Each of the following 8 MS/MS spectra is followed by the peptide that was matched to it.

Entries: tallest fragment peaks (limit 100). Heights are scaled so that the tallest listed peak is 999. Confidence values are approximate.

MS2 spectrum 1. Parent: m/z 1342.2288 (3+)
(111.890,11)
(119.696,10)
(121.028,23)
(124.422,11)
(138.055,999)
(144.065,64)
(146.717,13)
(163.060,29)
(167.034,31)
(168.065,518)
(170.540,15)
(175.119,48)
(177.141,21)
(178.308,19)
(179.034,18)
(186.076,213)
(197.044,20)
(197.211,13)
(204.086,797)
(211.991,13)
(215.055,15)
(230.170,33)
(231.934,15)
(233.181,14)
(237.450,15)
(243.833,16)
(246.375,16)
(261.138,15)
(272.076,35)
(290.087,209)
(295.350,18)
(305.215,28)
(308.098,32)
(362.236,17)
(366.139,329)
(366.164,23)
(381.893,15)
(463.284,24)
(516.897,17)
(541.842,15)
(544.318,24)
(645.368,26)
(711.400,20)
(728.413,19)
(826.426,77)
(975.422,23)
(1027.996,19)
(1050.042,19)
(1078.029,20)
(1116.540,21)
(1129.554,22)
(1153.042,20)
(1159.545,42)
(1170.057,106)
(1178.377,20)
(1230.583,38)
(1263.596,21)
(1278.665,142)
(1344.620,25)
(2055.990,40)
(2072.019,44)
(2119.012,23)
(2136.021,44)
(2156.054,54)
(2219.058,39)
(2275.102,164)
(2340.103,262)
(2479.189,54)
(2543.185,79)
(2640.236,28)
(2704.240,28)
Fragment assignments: y1 = 175.119, y4 = 544.318, y5 = 645.368, b1 = 362.236, b2 = 463.284, b4 = 711.400, b5 = 826.426, b6 = 975.422, b8 = 1159.545, b9 = 1230.583, b10 = 1344.620, oxonium HexNAc fragment = 138.055, oxonium HexNAc fragment = 144.065, oxonium HexNAc-2H2O = 168.065, oxonium HexNAc-H2O = 186.076, oxonium HexNAc = 204.086, oxonium NeuGc-H2O = 290.087, oxonium NeuGc = 308.098, oxonium HexHexNAc = 366.139, Y1^2 = 1170.057, Y0 = 2136.021, Y3 = 2704.240, whole tag = 305.215
Suggested sequence: [+304.2071]-GTFTDC[+45.9877]ALAN[+1888.6454]M[+15.9949]TQQIR
Conf.: very likely
Protein match: Collagen alpha-2(VI) chain (Col6a2, Q02788)
Taxon: Mus musculus

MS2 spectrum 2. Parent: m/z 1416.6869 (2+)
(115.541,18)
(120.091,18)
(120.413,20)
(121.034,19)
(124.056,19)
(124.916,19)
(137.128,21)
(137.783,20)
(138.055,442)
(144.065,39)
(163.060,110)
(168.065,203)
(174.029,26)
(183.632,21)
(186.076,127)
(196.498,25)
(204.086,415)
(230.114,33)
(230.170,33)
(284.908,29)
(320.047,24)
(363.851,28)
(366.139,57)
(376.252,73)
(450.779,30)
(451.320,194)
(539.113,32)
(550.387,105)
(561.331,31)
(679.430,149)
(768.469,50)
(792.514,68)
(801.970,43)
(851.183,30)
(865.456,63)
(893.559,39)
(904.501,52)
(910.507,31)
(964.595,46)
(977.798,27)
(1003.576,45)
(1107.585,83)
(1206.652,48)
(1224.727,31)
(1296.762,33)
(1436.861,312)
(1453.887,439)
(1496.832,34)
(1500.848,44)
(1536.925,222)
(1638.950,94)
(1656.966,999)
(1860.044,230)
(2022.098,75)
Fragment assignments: y1 = 451.320, y2 = 550.387, y3 = 679.430, y4 = 792.514, y5 = 893.559, y6 = 964.595, b1 = 376.252, b3 = 561.331, b6 = 904.501, b7 = 1003.576, oxonium HexNAc fragment = 138.055, oxonium HexNAc fragment = 144.065, oxonium HexNAc-2H2O = 168.065, oxonium HexNAc-H2O = 186.076, oxonium HexNAc = 204.086, oxonium HexHexNAc = 366.139, Y0 = 1453.887, Y1 = 1656.966, Y2 = 1860.044, Y3 = 2022.098
Suggested sequence: [TMTpro]-AN[Glycan:HexNAc2Hex6]ATIEVK[TMTpro]
Conf.: very likely
Mass error: +1.4 ppm
Bonds covered: 7 of 7
Protein match: Neuroplastin (Nptn, P97300)
Taxon: Mus musculus

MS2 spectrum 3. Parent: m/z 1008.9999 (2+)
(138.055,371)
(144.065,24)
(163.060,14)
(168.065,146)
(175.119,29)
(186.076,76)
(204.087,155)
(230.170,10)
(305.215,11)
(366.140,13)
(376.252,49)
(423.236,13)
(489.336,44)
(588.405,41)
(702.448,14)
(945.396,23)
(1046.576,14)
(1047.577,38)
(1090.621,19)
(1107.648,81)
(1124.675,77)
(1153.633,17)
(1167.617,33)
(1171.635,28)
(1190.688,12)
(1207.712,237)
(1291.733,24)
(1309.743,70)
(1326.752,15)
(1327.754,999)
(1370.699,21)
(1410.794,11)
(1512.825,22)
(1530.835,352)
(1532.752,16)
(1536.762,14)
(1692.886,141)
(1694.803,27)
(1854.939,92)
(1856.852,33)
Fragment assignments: y1 = 175.119, y3 = 423.236, b1 = 376.252, b2 = 489.336, b3 = 588.405, b4 = 702.448, oxonium HexNAc fragment = 138.055, oxonium HexNAc fragment = 144.065, oxonium HexNAc-2H2O = 168.065, oxonium HexNAc-H2O = 186.076, oxonium HexNAc = 204.087, oxonium HexHexNAc = 366.140, Y0 = 1124.675, Y1 = 1327.754, Y2 = 1530.835, Y3 = 1692.886, Y4 = 1854.939, whole tag = 305.215
Suggested sequence: [TMTpro]-ALVN[Glycan:HexNAc2Hex3]FTR
Conf.: very likely
Mass error: +0.3 ppm
Bonds covered: 5 of 6
Protein match: Basement membrane-specific heparan sulfate proteoglycan core protein (Hspg2, Q05793)
Taxon: Mus musculus

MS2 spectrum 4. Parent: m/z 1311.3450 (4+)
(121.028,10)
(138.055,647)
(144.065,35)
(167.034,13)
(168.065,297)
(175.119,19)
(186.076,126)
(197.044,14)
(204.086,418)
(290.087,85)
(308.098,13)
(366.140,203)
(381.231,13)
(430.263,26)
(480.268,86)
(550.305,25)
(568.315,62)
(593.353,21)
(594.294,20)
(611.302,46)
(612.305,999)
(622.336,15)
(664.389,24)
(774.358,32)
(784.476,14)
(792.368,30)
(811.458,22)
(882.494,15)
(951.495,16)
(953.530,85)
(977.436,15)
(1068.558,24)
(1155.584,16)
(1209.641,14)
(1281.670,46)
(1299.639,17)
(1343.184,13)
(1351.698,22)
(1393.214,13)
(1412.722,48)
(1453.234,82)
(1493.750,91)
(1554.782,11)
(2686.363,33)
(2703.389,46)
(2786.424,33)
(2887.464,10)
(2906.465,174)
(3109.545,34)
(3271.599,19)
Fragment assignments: y1 = 175.119, y4 = 480.268, y5 = 593.353, y6 = 664.389, y7 = 811.458, y8 = 882.494, y9 = 953.530, y10 = 1068.558, y12 = 1281.670, y14 = 1493.750, b9 = 1209.641, oxonium HexNAc fragment = 138.055, oxonium HexNAc fragment = 144.065, oxonium HexNAc-2H2O = 168.065, oxonium HexNAc-H2O = 186.076, oxonium HexNAc = 204.086, oxonium HexHexNAc = 366.140, Y0^2 = 1351.698, Y1^2 = 1453.234, Y2^2 = 1554.782
Suggested sequence: [TMTpro]-NISEGFSGIPDNVDAAFALPAHR carrying about 2540 Da of N-glycan of unsettled composition
Conf.: very likely

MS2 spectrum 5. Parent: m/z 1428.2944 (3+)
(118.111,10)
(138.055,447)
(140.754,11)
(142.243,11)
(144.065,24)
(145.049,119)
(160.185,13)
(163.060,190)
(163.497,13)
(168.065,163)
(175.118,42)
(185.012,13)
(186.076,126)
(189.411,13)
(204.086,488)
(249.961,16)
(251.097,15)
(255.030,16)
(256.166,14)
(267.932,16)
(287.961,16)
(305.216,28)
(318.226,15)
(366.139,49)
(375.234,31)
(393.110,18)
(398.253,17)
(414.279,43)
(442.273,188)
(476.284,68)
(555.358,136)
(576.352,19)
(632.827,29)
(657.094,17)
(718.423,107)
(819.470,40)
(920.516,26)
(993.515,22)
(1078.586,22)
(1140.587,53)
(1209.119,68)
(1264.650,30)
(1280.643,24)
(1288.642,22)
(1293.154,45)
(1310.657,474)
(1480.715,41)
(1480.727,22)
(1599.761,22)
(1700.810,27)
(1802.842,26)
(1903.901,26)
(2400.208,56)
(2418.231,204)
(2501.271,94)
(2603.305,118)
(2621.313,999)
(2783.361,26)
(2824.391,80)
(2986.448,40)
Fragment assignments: y1 = 175.118, y3 = 375.234, y4 = 476.284, b1 = 442.273, b2 = 555.358, b3 = 718.423, b4 = 819.470, b5 = 920.516, b7 = 1078.586, b9 = 1264.650, b9^2 = 632.827, b11 = 1480.727, a1 = 414.279, oxonium HexNAc fragment = 138.055, oxonium HexNAc fragment = 144.065, oxonium HexNAc-2H2O = 168.065, oxonium HexNAc-H2O = 186.076, oxonium HexNAc = 204.086, oxonium HexHexNAc = 366.139, Y0^2 = 1209.119, Y1^2 = 1310.657, whole tag = 305.216
Suggested sequence: [TMTpro]-HLYTTTGGETDFTN[Glycan:HexNAc2Hex9]VTSLR picked at isotope +1
Conf.: very likely
Bonds covered: 11 of 18
Protein match: Sortilin (Sort1, Q6PHU5)
Taxon: Mus musculus

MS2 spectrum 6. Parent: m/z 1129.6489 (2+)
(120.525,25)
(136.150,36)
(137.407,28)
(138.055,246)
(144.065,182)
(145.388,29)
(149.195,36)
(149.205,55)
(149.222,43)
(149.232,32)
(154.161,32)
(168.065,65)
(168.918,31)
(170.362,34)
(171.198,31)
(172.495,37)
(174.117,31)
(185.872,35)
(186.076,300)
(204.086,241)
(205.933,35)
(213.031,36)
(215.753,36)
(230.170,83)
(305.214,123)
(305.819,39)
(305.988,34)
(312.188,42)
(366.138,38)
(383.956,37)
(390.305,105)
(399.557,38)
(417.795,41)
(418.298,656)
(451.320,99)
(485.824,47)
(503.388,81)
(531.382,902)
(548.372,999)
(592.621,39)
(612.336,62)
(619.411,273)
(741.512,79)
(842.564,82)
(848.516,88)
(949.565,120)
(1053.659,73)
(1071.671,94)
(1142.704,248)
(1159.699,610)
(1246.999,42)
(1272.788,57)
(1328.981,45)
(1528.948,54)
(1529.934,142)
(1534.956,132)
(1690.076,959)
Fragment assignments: y1 = 451.320, y2 = 548.372, y3 = 619.411, y5 = 848.516, y6 = 949.565, y8 = 1159.699, y9 = 1272.788, b1 = 418.298, b2 = 531.382, b4 = 741.512, b5 = 842.564, b7 = 1071.671, b8 = 1142.704, b7-H2O = 1053.659, a1 = 390.305, a2 = 503.388, oxonium HexNAc fragment = 138.055, oxonium HexNAc fragment = 144.065, oxonium HexNAc-2H2O = 168.065, oxonium HexNAc-H2O = 186.076, oxonium HexNAc = 204.086, oxonium HexHexNAc = 366.138, Y0 = 1690.076, int PLTTQA = 612.336, whole tag = 305.214
Suggested sequence: [TMTpro]-LIPLTTQAPK[TMTpro] with O-linked sugar of composition HexNAc2Hex1 (+568.212 Da) (unlocalised)
Conf.: very likely

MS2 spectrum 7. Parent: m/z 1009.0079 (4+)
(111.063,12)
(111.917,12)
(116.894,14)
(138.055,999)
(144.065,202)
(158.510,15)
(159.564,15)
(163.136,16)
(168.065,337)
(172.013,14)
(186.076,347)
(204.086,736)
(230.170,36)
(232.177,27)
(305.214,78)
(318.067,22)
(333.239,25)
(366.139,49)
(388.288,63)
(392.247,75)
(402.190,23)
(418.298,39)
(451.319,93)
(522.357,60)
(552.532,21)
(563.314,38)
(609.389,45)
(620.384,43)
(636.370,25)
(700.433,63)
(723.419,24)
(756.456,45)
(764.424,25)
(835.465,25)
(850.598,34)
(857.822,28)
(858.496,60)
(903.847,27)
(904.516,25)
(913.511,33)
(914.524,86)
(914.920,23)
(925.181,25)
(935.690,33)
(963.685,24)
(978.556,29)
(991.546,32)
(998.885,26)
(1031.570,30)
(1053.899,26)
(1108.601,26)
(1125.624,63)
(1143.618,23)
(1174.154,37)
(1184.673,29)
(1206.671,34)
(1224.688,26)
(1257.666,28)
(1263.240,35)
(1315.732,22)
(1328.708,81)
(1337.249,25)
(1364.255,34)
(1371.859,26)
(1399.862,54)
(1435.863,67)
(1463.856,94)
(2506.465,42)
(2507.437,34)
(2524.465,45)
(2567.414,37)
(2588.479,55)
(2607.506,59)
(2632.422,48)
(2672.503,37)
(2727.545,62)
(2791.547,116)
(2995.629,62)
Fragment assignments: y1 = 451.319, y2 = 522.357, y3 = 609.389, y4 = 756.456, y6 = 914.524, y8 = 1125.624, y8^2 = 563.314, b1 = 418.298, b2 = 850.598, b3 = 963.685, b5^2 = 620.384, b7 = 1463.856, y8-NH3 = 1108.601, b7-CH4SO = 1399.862, b7-H2O^2 = 723.419, a3 = 935.690, a7 = 1435.863, oxonium HexNAc fragment = 138.055, oxonium HexNAc fragment = 144.065, oxonium HexNAc-2H2O = 168.065, oxonium HexNAc-H2O = 186.076, oxonium HexNAc = 204.086, oxonium HexHexNAc = 366.139, Y2^3 = 998.885, Y0 = 2588.479, Y1 = 2791.547, whole tag = 305.214
Suggested sequence: [TMTpro]-IK[TMTpro]IM[Oxidation]ESHPNGTFSAK[TMTpro] carrying about 1445 Da of N-glycan of unsettled composition
Conf.: very likely

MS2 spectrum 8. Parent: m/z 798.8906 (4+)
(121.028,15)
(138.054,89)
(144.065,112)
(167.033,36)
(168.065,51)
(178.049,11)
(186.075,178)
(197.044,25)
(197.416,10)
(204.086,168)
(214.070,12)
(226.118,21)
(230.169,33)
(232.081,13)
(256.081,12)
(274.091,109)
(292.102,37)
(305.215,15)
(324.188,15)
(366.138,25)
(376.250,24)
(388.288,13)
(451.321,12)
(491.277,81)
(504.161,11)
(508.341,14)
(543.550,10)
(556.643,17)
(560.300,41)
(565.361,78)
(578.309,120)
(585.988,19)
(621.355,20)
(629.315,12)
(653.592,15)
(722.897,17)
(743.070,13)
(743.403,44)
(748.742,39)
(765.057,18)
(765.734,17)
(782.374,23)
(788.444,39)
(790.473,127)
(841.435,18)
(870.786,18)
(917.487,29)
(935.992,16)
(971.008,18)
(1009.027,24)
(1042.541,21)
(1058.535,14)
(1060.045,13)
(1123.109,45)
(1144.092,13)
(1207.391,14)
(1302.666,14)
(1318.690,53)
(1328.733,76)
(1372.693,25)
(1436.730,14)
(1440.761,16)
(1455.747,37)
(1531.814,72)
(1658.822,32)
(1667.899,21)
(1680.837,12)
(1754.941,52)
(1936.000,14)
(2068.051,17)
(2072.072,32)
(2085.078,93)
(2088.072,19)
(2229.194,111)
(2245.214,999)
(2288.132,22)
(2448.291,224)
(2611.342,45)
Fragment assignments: y1 = 451.321, y2 = 508.341, y3 = 565.361, y5 = 790.473, y9^2 = 621.355, y10 = 1328.733, y13 = 1667.899, y13^3 = 556.643, y14 = 1754.941, b1 = 376.250, b2 = 491.277, b3 = 578.309, b5 = 788.444, b6 = 917.487, b10 = 1318.690, b11 = 1455.747, y11-NH3 = 1440.761, b3-H2O = 560.300, oxonium HexNAc fragment = 138.054, oxonium HexNAc fragment = 144.065, oxonium HexNAc-2H2O = 168.065, oxonium HexNAc-H2O = 186.075, oxonium HexNAc = 204.086, oxonium NeuAc-H2O = 274.091, oxonium NeuAc = 292.102, oxonium HexHexNAc = 366.138, Y0^2 = 1123.109, Y0 = 2245.214, Y1 = 2448.291, int PQ = 226.118, whole tag = 305.215
Suggested sequence: [TMTpro]-ADSPLESGTRHPQGGK[TMTpro] with O-linked sugar of composition HexNAc1Hex1NeuAc2 (+947.323 Da) (unlocalised)
Conf.: very likely

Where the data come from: The specimen is from Mus musculus. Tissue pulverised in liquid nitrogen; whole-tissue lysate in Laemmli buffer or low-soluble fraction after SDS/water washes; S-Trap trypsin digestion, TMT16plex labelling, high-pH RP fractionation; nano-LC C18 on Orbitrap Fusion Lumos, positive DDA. The protein sample was treated with trypsin for digestion. Spectra were acquired on Orbitrap Fusion Lumos.